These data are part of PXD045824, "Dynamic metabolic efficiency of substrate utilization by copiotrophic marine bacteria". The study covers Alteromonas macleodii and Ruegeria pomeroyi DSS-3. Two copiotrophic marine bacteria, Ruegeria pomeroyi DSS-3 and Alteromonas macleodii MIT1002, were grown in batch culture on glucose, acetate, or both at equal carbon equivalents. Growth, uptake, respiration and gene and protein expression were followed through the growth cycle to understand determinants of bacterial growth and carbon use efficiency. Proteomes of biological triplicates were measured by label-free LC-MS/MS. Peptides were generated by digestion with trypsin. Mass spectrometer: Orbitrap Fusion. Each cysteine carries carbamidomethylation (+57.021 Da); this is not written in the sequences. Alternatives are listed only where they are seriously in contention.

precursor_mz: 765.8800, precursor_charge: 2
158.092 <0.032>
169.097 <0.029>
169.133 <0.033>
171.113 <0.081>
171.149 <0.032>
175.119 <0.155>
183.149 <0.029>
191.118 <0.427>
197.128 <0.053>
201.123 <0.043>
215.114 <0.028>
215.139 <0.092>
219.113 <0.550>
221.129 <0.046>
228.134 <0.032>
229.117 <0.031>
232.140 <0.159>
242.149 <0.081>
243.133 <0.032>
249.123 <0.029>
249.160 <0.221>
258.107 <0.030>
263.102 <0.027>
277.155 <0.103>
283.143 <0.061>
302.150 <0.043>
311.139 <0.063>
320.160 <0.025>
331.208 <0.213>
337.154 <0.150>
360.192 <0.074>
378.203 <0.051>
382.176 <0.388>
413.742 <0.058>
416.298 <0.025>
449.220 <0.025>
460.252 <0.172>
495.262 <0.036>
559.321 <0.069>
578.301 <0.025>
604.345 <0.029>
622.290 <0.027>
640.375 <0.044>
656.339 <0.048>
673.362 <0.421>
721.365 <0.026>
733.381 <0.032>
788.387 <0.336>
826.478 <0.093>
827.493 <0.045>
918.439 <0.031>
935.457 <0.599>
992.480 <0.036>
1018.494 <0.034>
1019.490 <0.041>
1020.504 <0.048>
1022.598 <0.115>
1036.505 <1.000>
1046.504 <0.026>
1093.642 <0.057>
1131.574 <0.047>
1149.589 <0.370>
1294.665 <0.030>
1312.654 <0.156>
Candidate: AFYLTFDNVEVGR [99%]
Mods: none
Elemental formula: C71H103N17O21
Monoisotopic mass: 1529.7514 Da
Mass error: -3.9 ppm
Intensity explained: 83%
Protein: D-xylose-binding periplasmic protein (xylF, Q5LV41)
Position in protein: 120-132
Measured neutral mass: 1529.745 Da
Order taken from the database: A1-F2
Assigned peaks: y9 at 1036.505; y8 at 935.457; b2 at 219.113; a2 at 191.118; y6 at 673.362; b3 at 382.176; y10 at 1149.589; y7 at 788.387; internal YL-CO at 249.160; y3 at 331.208; y4 at 460.252; y2 at 232.140; y11 at 1312.654; y1 at 175.119; internal YL at 277.155; internal LT at 215.139; internal YLT-H2O at 360.192; y5 at 559.321; internal FY at 311.139; internal FY-CO at 283.143; internal LT-H2O at 197.128; internal YLT at 378.203; y6-NH3 at 656.339; y10-H2O at 1131.574; internal TF-CO at 221.129; internal VE-CO at 201.123; y9-H2O 13C at 1019.490; b4 at 495.262; y9-H2O at 1018.494; y1-NH3 at 158.092; internal VE at 229.117; y8-NH3 at 918.439; internal TF at 249.123; y2-NH3 at 215.114; internal FD at 263.102; y12-H2O++ at 721.365; b5-H2O at 578.301